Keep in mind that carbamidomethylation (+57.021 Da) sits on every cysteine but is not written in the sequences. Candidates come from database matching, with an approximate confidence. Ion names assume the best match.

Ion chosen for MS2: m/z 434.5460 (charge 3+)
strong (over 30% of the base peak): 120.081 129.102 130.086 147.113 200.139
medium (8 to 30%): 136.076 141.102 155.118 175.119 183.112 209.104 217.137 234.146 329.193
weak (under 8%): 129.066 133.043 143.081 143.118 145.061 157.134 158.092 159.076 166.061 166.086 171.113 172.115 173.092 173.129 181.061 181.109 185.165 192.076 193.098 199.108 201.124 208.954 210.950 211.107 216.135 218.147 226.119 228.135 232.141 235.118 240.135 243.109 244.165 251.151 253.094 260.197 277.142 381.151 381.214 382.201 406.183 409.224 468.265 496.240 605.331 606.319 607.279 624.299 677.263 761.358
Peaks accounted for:
147.113 y1 +K
234.146 y2 +S
381.214 y3 +F
496.240 y4 +D
624.299 y5 +Q
761.358 y6 +H
228.135 b2 +NI
129.102 y1-H2O
130.086 y1-NH3
216.135 y2-H2O
607.279 y5-NH3
211.107 b2-NH3
200.139 a2
381.151 int(HQD)
120.081 imm(F)
Candidate sequences: {"NIQNAHQDFSK": "very strong, 99%"}
Modified residues: none | Precursor mass error: +0.1 ppm | Explained intensity: 51% | Cleavages seen: 7 of 10 | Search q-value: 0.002 | From protein: Programmed cell death 6-interacting protein (PDCD6IP, Q5ZJ70) | Residues: 632-642 | Species: Gallus gallus | Order taken from the database: N1-I2, Q3-A5

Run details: Taxonomy: Gallus gallus. Sample conditions: material: enrichment culture cell pellet from caecal digesta; treatment: 13C-labelled myo-inositol, 1 mM; dose: 1 mM; time: 8 hour incubation; medium: anaerobic minimal medium, 39 °C. The digestion used trypsin. Which instrument and fragmentation? Q Exactive HF and HCD.